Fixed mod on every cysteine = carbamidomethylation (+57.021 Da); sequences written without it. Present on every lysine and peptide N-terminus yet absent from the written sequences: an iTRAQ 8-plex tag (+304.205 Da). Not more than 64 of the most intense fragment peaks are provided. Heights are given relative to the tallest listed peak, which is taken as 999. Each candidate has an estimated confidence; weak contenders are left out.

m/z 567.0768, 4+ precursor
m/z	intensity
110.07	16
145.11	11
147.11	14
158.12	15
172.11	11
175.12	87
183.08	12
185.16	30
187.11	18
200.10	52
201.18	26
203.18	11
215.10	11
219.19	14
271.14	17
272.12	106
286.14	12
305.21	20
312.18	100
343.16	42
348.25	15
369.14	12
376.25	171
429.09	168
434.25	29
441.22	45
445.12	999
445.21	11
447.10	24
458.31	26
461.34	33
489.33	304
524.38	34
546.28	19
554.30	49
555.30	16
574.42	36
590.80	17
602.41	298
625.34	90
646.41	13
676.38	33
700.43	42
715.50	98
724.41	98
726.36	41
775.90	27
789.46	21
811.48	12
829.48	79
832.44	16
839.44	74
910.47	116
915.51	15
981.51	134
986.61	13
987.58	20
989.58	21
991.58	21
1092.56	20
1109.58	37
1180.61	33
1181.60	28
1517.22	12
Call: ALLLVGDVAQAADVAIEHR
Confidence: 99%
Also possible: nothing close
Molecular formula: C93[13C]7H169N28[15N]O30; Bond coverage: 17 of 18; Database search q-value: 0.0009; Neutral mass: 2264.278 Da; Order not shown by the fragments: G6-D7
Assignments:
110.07	16	imm(H)
145.11	11	?
147.11	14	?
158.12	15	?
172.11	11	int(AQ-CO)
175.12	87	y1
183.08	12	?
185.16	30	?
187.11	18	int(DV-CO)
200.10	52	int(AQ)
201.18	26	?
203.18	11	?
215.10	11	int(DV)
219.19	14	?
271.14	17	int(AQA)
272.12	106	int(VGD)
286.14	12	int(DVA)
305.21	20	whole tag
312.18	100	y2
343.16	42	int(GDVA)
348.25	15	a1
369.14	12	?
376.25	171	b1
429.09	168	?
434.25	29	?
441.22	45	y3
445.12	999	?
445.21	11	?
447.10	24	?
458.31	26	?
461.34	33	a2
489.33	304	b2
524.38	34	?
546.28	19	y10-H2O++
554.30	49	y4
555.30	16	y10++
574.42	36	a3
590.80	17	y11++
602.41	298	b3
625.34	90	y5
646.41	13	?
676.38	33	?
700.43	42	?
715.50	98	b4
724.41	98	y6
726.36	41	y14++
775.90	27	y15++
789.46	21	?
811.48	12	?
829.48	79	?
832.44	16	y16++
839.44	74	y7
910.47	116	y8
915.51	15	?
981.51	134	y9
986.61	13	b7
987.58	20	?
989.58	21	?
991.58	21	?
1092.56	20	y10-NH3
1109.58	37	y10
1180.61	33	y11
1181.60	28	y11 isotope
1517.22	12	?

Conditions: Sampled organism(s): Rattus rattus. Conditions of this sample: material: INS-1E insulinoma cells; strain: INS-1E. The peptides come from proteins digested with trypsin. Instrument and fragmentation method: LTQ Orbitrap Velos, HCD.